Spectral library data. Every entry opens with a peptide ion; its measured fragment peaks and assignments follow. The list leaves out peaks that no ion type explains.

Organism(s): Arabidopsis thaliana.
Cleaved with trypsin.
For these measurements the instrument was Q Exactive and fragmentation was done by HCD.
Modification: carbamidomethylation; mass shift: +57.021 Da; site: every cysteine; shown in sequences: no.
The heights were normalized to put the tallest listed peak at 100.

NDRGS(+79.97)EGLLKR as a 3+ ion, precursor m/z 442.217
(175.119,2) y1+
(208.653,2) y3++
(265.196,1) y4++
(293.705,9) y5++
(303.214,3) y2+
(349.223,2) y6-H2O++
(358.226,1) y6++
(406.191,1) b8-H3PO4++
(409.558,100) prec-H3PO4+++
(416.298,11) y3+
(436.542,2) prec-NH3+++
(436.877,2) prec-NH3+++ isotope
(529.385,1) y4+
(556.812,2) y10-H3PO4++
(586.404,2) y5+
(641.265,2) b6-H3PO4+
(698.288,6) b7-H3PO4+
(811.369,2) b8-H3PO4+
ID confidence: 0.99